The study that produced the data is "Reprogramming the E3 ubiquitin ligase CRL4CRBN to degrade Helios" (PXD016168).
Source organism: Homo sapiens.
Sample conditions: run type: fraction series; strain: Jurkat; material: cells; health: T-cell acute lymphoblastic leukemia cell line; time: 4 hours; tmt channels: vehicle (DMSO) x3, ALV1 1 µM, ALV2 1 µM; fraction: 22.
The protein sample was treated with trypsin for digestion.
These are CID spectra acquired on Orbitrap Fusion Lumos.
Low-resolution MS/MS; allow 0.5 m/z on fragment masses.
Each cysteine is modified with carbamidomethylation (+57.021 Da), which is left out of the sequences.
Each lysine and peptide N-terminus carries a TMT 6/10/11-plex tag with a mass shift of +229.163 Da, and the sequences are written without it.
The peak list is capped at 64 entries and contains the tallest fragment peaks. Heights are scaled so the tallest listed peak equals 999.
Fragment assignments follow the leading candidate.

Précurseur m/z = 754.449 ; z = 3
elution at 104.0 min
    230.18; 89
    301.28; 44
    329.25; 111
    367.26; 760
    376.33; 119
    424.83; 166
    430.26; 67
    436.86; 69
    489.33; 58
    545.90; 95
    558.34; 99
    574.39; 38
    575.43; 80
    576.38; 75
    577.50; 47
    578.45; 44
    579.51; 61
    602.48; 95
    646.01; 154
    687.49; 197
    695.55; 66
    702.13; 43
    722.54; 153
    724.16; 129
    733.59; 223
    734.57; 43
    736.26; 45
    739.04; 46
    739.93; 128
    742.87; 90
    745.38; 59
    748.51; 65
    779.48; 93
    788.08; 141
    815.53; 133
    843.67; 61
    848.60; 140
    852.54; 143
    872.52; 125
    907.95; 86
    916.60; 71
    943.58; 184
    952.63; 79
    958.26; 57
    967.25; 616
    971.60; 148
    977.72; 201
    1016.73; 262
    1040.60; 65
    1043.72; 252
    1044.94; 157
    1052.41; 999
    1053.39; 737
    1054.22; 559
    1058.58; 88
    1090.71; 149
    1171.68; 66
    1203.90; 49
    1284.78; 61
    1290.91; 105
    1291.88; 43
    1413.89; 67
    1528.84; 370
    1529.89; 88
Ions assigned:
ion	m/z
a1	301.28
b1	329.25
y2++	367.26
y1	376.33
y3++	424.83
b2	430.26
b6++	436.86
y4++	489.33
y5++	545.90
b3	558.34
y6++	602.48
y7++	646.01
b4	687.49
y8++	695.55
y9++	724.16
y2	733.59
y2 13C	734.57
prec-H2O+++	748.51
y10++	788.08
b5	815.53
y11-H2O++	843.67
y3	848.60
y11++	852.54
b6	872.52
y12++	916.60
b13++	943.58
y13-H2O++	958.26
y13++	967.25
b7	971.60
y4	977.72
b8-H2O	1040.60
b8	1058.58
y5	1090.71
b9	1171.68
y6	1203.90
b10	1284.78
y7	1290.91
y7 13C	1291.88
b11	1413.89
b12	1528.84
b12 13C	1529.89
Peptide candidates:
1. VTQEQGVSLLEDKK | 99%
Modified residues: only the fixed ones
Theoretical neutral mass: 2260.3247 Da
Intensity explained: 58%
Backbone bonds with an ion: 13 of 13
Taxon: Homo sapiens
Measured neutral mass: 2260.325 Da
Residues whose order the peaks leave open: none